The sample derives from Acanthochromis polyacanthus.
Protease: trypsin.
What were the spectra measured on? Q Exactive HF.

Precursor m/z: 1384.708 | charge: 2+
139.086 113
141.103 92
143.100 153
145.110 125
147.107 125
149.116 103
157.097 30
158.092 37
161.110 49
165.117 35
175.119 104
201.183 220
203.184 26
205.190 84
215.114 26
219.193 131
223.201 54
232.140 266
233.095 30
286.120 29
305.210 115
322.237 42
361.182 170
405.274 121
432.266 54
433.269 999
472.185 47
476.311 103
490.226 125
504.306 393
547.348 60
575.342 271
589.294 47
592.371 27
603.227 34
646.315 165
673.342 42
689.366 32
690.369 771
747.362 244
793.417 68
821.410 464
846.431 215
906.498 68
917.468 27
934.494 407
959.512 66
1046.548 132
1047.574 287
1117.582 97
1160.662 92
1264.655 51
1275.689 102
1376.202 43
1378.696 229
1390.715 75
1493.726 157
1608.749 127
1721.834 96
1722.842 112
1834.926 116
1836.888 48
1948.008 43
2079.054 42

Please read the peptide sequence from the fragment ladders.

The uncharged mass of the precursor at m/z 1384.708 (2+) is 2767.401 Da.

The y ions, taken from the C-terminus, build up from water plus a proton (19.018):
y1 175.119: +156.101 = R
y2 232.140: +57.021 = G
y3 361.182: +129.042 = E
y4 490.226: +129.044 = E
y5 589.294: +99.068 = V
y6 646.315: +57.021 = G
y7 747.362: +101.047 = T
y8 846.431: +99.069 = V
y9 959.512: +113.081 = L/I
y10 1046.548: +87.036 = S
y11 1117.582: +71.034 = A
y12 1264.655: +147.073 = F
y13 1378.696: +114.041 = N
y14 1493.726: +115.030 = D
y15 1608.749: +115.023 = D
y16 1721.834: +113.085 = L/I
y17 1834.926: +113.092 = L/I
y18 1948.008: +113.082 = L/I
y19 2079.054: +131.046 = M
The gap from the last y ion to the whole peptide (MH+) is 689.35, which corresponds to a stretch of undetermined residues

Reading from the N-terminal end, the b series starts at a proton (1.007):
b1 433.269: +432.262 = Q with the terminal +304.21
b2 504.306: +71.037 = A
b3 575.342: +71.036 = A
b4 690.369: +115.027 = D
b5 821.410: +131.041 = M
b6 934.494: +113.084 = L/I
b7 1047.574: +113.080 = L/I
b8 1160.662: +113.088 = L/I
b9 1275.689: +115.027 = D
b10 1390.715: +115.026 = D

The peptide in the match is [+304.2054]-QAADMILLDDNFASIVTGVEEGR, at 2767.401 Da by calculation. The mass differences alone cannot distinguish L from I.

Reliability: 0.99
Annotated peaks: 175.119 y_1+, 232.140 y_2+, 361.182 y_3+, 490.226 y_4+, 589.294 y_5+, 646.315 y_6+, 747.362 y_7+, 846.431 y_8+, 959.512 y_9+, 1046.548 y_10+, 1117.582 y_11+, 1264.655 y_12+, 1378.696 y_13+, 1493.726 y_14+, 1608.749 y_15+, 1721.834 y_16+, 1834.926 y_17+, 1948.008 y_18+, 2079.054 y_19+, 433.269 b_1+, 504.306 b_2+, 575.342 b_3+, 690.369 b_4+, 821.410 b_5+, 934.494 b_6+, 1047.574 b_7+, 1160.662 b_8+, 1275.689 b_9+, 1390.715 b_10+, 158.092 y_1-NH3+, 215.114 y_2-NH3+, 673.342 b_4-NH3+, 917.468 b_6-NH3+, 405.274 a_1+, 476.311 a_2+, 547.348 a_3+, 793.417 a_5+, 906.498 a_6+, 1376.202 precursor-NH3++, 157.097 internal GV, 305.210 intact tag, 1722.842 y_16+ M+1